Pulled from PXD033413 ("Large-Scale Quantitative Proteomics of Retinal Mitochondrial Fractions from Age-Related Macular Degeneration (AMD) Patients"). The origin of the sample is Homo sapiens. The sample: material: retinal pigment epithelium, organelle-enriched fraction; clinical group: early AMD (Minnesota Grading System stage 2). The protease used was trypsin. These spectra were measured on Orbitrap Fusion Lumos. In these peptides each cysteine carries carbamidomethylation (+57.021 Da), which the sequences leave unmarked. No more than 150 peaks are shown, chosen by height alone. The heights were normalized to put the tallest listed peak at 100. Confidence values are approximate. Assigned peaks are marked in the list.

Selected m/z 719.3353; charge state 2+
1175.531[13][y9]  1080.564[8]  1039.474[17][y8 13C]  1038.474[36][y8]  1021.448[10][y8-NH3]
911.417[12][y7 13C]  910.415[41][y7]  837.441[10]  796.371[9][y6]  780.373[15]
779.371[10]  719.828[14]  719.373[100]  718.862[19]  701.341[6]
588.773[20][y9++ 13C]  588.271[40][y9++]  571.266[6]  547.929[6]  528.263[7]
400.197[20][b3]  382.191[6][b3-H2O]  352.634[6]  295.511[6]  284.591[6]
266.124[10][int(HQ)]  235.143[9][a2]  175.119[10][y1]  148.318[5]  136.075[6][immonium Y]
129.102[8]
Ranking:
1. YVHQNFSSHYR (confidence 99%)
Modified residues: none
Elemental formula: C65H88N20O18
Calculated monoisotopic mass: 1436.6585 Da
Error: -1.7 ppm
Matched intensity: 53%
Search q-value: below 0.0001
Protein's organism: Homo sapiens
Measured neutral mass: 1436.656 Da
Residues the ladder does not order: Y1-V2, F6-Y10